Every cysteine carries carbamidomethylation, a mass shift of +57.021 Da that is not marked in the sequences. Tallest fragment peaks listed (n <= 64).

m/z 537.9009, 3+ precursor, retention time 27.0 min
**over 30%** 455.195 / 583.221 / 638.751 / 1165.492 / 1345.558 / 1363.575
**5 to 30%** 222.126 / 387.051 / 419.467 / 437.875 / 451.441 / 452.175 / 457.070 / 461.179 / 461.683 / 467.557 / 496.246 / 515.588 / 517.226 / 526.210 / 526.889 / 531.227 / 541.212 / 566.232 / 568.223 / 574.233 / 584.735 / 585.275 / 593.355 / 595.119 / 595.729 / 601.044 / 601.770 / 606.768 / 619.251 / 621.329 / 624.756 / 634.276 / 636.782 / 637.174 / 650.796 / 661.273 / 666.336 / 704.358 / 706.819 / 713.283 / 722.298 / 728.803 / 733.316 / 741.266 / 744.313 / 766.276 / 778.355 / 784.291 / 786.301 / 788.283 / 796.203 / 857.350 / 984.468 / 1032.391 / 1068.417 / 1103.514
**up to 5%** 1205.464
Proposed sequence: FTPTPFHTDDM(ox)MR
Assignment confidence: 60%
Alternative assignments: FTPTPFHTDDMM(ox)R (40%)
The fragments leave the site open.
Protein: 5-aminolevulinate synthase (CCNA_01417, A0A0H3C6H4)
Taxon: Caulobacter vibrioides
Neutral mass: 1610.681 Da
Peaks accounted for (top candidate): y4 = 568.223, y6 = 784.291, y7^2 = 461.179, y8 = 1068.417, y9 = 1165.492, y11 = 1363.575, y11^3 = 455.195, y5-CH4SO = 619.251, y6-H2O = 766.276, y7-CH4SO = 857.350, y7-H2O^2 = 452.175, y8-NH3^2 = 526.210, y9-H2O^2 = 574.233, y10-H2O^2 = 624.756, y11-H2O = 1345.558, PFHTDD internal = 713.283, y7^2+i = 461.683

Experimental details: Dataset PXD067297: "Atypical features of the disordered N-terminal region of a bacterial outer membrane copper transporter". The sample was sourced from Caulobacter vibrioides NA1000. The sample: strain: NA1000; medium: PYE. The enzyme used for digestion was trypsin. Run on timsTOF Pro.